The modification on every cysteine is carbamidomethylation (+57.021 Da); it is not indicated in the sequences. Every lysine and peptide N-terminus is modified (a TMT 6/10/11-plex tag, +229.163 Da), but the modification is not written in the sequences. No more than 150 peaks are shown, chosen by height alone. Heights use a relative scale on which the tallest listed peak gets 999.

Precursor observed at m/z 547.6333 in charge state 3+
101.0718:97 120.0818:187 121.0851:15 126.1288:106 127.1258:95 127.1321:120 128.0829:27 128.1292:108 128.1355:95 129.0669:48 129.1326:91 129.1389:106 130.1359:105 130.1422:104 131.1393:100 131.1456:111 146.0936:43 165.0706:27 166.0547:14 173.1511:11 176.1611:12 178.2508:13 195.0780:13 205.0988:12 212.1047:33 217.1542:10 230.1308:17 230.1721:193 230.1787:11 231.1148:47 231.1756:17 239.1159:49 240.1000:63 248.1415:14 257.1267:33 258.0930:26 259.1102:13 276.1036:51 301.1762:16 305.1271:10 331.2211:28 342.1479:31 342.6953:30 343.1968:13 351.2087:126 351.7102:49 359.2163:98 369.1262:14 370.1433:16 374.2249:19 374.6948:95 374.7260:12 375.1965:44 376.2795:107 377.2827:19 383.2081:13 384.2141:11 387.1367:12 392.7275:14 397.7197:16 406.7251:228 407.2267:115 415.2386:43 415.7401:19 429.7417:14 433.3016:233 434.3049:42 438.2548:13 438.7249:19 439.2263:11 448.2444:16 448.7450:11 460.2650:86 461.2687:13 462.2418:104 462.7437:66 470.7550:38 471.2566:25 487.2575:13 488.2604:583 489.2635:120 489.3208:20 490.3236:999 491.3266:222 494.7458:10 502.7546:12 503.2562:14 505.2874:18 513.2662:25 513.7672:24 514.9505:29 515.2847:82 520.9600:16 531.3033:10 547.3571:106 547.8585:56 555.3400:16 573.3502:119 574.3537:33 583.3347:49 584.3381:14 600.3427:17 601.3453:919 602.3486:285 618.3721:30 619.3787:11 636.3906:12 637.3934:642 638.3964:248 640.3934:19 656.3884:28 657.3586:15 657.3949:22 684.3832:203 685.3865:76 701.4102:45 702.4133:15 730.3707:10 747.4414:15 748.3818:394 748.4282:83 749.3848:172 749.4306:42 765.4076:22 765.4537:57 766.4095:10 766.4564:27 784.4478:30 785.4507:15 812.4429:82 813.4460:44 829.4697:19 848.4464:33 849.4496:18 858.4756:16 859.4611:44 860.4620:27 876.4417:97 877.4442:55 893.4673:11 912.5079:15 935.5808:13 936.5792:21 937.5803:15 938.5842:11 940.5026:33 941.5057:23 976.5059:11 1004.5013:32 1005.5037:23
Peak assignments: 101.0718 = immonium Q, 120.0818 = immonium F, 121.0851 = immonium F M+1, 126.1288 = tag reporter, 127.1258 = tag reporter, 127.1321 = tag reporter, 128.1292 = tag reporter, 128.1355 = tag reporter, 129.1326 = tag reporter, 129.1389 = tag reporter, 130.1359 = tag reporter, 130.1422 = tag reporter, 131.1393 = tag reporter, 131.1456 = tag reporter, 205.0988 = internal FG, 217.1542 = y2^2, 230.1721 = cleaved tag, 231.1756 = cleaved tag M+1, 257.1267 = internal QQ, 276.1036 = internal M[+15.9949]Q, 331.2211 = a1, 359.2163 = b1, 376.2795 = y1, 377.2827 = y1 M+1, 433.3016 = y2, 434.3049 = y2 M+1, 460.2650 = a2, 461.2687 = a2 M+1, 488.2604 = b2, 489.2635 = b2 M+1, 490.3236 = y3, 491.3266 = y3 M+1, 573.3502 = a3, 574.3537 = a3 M+1, 583.3347 = b3-H2O, 584.3381 = b3-H2O M+1, 601.3453 = b3, 602.3486 = b3 M+1, 619.3787 = y4-H2O, 637.3934 = y4, 638.3964 = y4 M+1, 684.3832 = b4-CH4SO, 685.3865 = b4-CH4SO M+1, 730.3707 = b4-H2O, 748.3818 = b4, 748.4282 = y5-NH3, 749.3848 = b4 M+1, 749.4306 = y5-NH3 M+1, 765.4537 = y5, 766.4564 = y5 M+1, 812.4429 = b5-CH4SO, 813.4460 = b5-CH4SO M+1, 848.4464 = a5, 849.4496 = a5 M+1, 876.4417 = b5, 877.4442 = b5 M+1, 940.5026 = b6-CH4SO, 941.5057 = b6-CH4SO M+1, 976.5059 = a6, 1004.5013 = b6, 1005.5037 = b6 M+1
Proposed sequence: EELM[+15.9949]QQFGGK - secure
Chemical formula: C66[13C]8H119N15[15N]2O22S; Error: +8.2 ppm; Intensity explained: 75%; Bonds covered: 9 of 9; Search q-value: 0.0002; From protein: Hemerythrin-like metal-binding protein (Dhaf_2262, B8FST2); Measured neutral mass: 1639.878 Da; Stretches of unproven order: none

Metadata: The sample originates from Desulfitobacterium hafniense DCB-2. Conditions of this sample: strain: DCB-2; material: cells; extract: OFF-Gel peptide fraction; fraction: 02. Digestion of the proteins employed trypsin. The fragmentation method was HCD, and the measurements were made on Orbitrap Fusion Lumos.